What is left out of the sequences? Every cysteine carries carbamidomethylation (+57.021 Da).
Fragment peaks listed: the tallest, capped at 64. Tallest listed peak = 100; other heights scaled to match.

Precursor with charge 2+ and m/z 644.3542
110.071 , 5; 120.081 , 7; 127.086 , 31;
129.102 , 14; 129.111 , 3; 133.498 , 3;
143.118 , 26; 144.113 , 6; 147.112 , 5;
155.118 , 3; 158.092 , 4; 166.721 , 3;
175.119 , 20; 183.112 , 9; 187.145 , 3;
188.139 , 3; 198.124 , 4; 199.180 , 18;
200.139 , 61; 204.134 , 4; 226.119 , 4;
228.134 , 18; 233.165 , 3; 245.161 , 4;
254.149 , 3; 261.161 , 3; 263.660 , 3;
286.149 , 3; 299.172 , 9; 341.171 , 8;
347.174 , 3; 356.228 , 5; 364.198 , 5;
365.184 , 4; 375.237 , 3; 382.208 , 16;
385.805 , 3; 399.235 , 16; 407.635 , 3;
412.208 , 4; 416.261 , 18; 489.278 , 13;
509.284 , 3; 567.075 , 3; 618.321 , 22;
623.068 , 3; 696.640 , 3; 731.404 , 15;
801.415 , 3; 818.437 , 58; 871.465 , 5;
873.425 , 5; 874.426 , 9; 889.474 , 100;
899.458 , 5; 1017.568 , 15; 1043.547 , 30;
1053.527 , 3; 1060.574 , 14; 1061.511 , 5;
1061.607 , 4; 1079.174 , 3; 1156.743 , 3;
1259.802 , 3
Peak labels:
ion	m/z
y1+	175.119
y3+	375.237
y4+	489.278
y5+	618.321
y6+	731.404
y7+	818.437
y8+	889.474
y9+	1017.568
y9++	509.284
b3+	399.235
y1-NH3+	158.092
y7-NH3+	801.415
y8-H2O+	871.465
b3-NH3+	382.208
KA internal	200.139
Ranked matches:
* (carb)-NLKASLENSLR (prob. 80%)
* NLK(carb)ASLENSLR (prob. 20%)
The fragments leave the site open.
Protein: Keratin, type I cytoskeletal 18 (KRT18, P05783) | Species: Homo sapiens | Measured neutral mass: 1286.694 Da

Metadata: Sample from Homo sapiens. Sample details: clinical group: histologically normal; time: adult; material: liver; extract: SDS-PAGE gel protein fractionation; method: gel fractionation, LTQ Orbitrap Velos; fraction: 18. Digestion enzyme: trypsin. Fragmentation method: HCD.